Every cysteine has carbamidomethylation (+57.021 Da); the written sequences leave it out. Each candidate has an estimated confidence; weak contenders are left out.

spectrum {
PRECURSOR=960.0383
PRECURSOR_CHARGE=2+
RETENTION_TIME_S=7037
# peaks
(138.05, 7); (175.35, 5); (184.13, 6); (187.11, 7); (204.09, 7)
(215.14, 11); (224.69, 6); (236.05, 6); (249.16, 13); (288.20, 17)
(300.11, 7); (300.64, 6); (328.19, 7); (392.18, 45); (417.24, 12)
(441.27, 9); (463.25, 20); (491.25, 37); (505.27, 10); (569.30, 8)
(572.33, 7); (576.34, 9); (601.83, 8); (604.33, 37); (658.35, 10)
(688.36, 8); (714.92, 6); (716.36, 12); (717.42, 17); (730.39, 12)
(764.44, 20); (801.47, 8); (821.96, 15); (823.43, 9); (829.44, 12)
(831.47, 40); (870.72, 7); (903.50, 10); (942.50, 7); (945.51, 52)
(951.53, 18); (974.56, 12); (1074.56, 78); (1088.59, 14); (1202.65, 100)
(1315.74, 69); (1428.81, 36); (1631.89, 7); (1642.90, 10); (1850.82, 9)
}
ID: LYDVLIKENPFGIEIR
ID confidence: almost certain, 99%
Mods: none
Molecular formula: C90H143N21O25
Precursor mass error: +2.9 ppm
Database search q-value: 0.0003
Measured neutral mass: 1918.062 Da
Interpreted peaks:
ion	m/z
y2+	288.20
y3+	417.24
y7+	831.47
y8+	945.51
y9+	1074.56
y10+	1202.65
y10++	601.83
y11+	1315.74
y12+	1428.81
y12++	714.92
y13++	764.44
y14+	1642.90
y14++	821.96
y15++	903.50
b3+	392.18
b4+	491.25
b5+	604.33
b6+	717.42
b8+	974.56
b9+	1088.59
b11-NH3++	658.35
a2+	249.16
a4+	463.25
a5+	576.34
parent-NH3++	951.53
DVL internal	328.19
DVLI internal	441.27

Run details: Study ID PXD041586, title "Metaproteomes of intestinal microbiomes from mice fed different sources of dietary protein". Recorded for this sample: strain: C57BL/6J; material: feces; treatment: 20% casein protein diet. Cleaved with trypsin. Fragmentation: HCD; instrument: Q Exactive HF.